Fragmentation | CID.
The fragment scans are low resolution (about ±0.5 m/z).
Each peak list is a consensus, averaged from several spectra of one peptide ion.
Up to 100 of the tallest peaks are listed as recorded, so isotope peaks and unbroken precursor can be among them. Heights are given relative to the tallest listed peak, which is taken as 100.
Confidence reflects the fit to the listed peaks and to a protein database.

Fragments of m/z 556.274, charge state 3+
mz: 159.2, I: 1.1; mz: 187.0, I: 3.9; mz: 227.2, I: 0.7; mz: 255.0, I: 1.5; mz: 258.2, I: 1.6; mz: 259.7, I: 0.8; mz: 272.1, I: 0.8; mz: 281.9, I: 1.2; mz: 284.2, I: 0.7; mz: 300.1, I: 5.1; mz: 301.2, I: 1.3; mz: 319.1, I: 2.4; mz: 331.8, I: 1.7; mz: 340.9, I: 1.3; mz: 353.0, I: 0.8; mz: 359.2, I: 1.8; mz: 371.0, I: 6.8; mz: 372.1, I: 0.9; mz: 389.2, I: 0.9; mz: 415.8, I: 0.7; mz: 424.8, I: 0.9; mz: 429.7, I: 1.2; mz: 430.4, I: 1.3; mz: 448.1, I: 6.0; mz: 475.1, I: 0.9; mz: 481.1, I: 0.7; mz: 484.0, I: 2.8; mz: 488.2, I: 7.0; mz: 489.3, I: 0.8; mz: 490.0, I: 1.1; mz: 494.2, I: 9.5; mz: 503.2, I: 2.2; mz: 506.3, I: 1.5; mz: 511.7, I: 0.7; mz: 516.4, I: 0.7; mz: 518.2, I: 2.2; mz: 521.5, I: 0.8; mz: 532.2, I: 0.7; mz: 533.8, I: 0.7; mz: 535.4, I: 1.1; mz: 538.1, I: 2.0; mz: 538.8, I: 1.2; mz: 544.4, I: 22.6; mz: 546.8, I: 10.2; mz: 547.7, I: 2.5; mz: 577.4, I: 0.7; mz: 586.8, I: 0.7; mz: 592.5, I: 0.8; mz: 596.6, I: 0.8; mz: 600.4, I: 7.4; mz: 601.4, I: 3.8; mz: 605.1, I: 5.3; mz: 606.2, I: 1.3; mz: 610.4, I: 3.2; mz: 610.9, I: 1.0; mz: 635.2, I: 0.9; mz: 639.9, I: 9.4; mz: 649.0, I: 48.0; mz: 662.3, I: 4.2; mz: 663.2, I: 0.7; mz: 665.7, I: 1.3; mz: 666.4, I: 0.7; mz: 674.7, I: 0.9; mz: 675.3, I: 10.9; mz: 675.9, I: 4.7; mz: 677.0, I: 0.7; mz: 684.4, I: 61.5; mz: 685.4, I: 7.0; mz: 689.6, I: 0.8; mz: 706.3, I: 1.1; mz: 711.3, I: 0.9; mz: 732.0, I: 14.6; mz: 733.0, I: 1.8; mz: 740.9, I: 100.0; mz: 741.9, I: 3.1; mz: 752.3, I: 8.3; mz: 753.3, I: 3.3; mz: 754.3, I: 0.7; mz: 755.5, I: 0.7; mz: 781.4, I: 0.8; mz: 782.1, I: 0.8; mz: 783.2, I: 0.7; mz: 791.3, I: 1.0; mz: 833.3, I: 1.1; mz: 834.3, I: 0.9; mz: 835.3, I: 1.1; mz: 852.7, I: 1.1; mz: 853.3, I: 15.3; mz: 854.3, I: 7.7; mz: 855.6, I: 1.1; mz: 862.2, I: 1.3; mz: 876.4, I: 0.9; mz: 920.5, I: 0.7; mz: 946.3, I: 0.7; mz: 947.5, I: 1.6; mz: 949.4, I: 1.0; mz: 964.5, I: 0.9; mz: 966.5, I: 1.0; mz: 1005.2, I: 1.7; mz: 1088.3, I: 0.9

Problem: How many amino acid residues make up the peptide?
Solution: The peptide has 15 residues.

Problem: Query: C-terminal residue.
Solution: Histidine, i.e. H.

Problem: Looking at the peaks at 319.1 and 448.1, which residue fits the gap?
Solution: The distance between the peaks is 129.0, which fits the residue mass of glutamate (E), 129.0.

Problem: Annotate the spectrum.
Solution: y2 +YH (319.1); y3 +E (448.1); y5 +TI (662.3); y10^2 (600.4); y11^2 +P (649.0); y12^2 +A (684.4); y13^2 +L (740.9); y14^3 +A (518.2); b2 +DA (187.0); b3 +L (300.1); b4 +A (371.0); b6 +PH (605.1); b10^2 (503.2); b12^2 +TI (610.4); y11-H2O^2 (639.9); y13-H2O^2 (732.0); b10-H2O^2 or y13^3 (494.2); b13^2 or y12-H2O^2 (675.3); b4 M+1 (372.1); b6 M+1 (606.2); y5 M+1 (663.2)

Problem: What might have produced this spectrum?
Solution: DALAPHISAETIEYH
Match confidence: 0.99

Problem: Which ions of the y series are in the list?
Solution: y2, y3, y5, y10, y11, y12, y13 and y14.